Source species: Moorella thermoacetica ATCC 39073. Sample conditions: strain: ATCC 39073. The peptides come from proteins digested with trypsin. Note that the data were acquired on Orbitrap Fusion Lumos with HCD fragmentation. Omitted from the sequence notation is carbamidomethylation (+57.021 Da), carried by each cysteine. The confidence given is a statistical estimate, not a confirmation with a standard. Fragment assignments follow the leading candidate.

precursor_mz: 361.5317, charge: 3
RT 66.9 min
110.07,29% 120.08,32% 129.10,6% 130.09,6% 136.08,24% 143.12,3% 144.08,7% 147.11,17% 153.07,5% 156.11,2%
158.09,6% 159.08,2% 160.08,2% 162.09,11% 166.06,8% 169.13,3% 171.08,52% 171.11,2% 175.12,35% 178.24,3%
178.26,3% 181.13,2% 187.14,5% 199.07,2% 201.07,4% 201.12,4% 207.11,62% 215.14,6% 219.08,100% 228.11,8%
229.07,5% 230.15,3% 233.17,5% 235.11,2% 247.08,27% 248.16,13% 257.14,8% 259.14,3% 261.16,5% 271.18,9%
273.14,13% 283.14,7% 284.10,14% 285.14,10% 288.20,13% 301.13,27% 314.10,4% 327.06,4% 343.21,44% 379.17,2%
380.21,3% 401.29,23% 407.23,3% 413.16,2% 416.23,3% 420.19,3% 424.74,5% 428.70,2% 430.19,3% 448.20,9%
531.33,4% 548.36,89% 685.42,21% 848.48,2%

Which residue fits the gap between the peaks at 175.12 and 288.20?
Gap 113.08: leucine or isoleucine (L/I), residue mass 113.08.

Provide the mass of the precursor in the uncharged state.
Computed: 1081.573 Da. Method: (m/z − 1.00728) × 3.

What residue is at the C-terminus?
Residue: arginine (R).

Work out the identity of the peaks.
175.12 (y1 +R) | 288.20 (y2 +L) | 401.29 (y3 +L) | 548.36 (y4 +F) | 685.42 (y5 +H) | 343.21 (y5 2+) | 848.48 (y6 +Y) | 424.74 (y6 2+) | 235.11 (b2 +SF) | 158.09 (y1-NH3) | 271.18 (y2-NH3) | 531.33 (y4-NH3) | 416.23 (y6-NH3 2+) | 207.11 (a2) | 233.17 (FL-CO internal) | 257.14 (HF-CO internal) | 261.16 (FL internal) | 273.14 (YH-CO internal) | 285.14 (HF internal) | 301.13 (YH internal) | 448.20 (FYH internal) | 110.07 (H immonium) | 120.08 (F immonium) | 136.08 (Y immonium)

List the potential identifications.
SFYHFLLR
Certainty: 99%

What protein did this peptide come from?
Tyrosine recombinase XerD (xerD, Q2RIC9), residues 79 to 86 (shared; other genes: 1).

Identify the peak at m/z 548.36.
The annotation at m/z 548.36 is y4, which stands for the last 4 residues (FLLR), charge 1+.

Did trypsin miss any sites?
None.